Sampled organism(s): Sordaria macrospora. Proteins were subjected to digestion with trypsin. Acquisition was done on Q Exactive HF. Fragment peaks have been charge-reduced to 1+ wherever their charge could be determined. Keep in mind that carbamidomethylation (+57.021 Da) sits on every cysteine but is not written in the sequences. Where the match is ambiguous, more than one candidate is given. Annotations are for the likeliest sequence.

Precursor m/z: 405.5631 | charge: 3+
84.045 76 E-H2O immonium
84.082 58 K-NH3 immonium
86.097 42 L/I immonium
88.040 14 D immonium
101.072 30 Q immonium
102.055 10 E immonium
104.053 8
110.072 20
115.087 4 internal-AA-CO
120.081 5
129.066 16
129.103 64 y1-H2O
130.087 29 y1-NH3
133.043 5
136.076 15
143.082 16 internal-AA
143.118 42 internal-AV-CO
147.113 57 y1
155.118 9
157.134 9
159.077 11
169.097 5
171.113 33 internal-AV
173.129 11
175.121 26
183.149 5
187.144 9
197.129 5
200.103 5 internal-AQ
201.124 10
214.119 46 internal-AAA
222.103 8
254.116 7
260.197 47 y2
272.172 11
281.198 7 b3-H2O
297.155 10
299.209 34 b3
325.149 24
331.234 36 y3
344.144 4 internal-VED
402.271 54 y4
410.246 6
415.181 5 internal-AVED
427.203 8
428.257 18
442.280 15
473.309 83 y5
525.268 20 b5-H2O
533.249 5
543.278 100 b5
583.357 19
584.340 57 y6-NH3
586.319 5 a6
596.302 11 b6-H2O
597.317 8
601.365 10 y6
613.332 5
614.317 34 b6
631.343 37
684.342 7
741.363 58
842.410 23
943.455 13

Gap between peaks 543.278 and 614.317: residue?
The spacing comes out at 71.039. That corresponds to alanine (A), residue mass 71.037.

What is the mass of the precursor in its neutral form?
1213.667 Da, calculated as (m/z − 1.00728) × 3.

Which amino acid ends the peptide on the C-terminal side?
K, lysine.

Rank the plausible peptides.
KAVEDAQAAALK [high]

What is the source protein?
Uncharacterized protein (SMACR_02671, A0A8S9A356), residues 124 to 135.

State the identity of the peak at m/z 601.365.
m/z 601.365 is identified as y6, representing the last 6 residues (QAAALK), charge 1+.

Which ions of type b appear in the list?
b3, b5 and b6.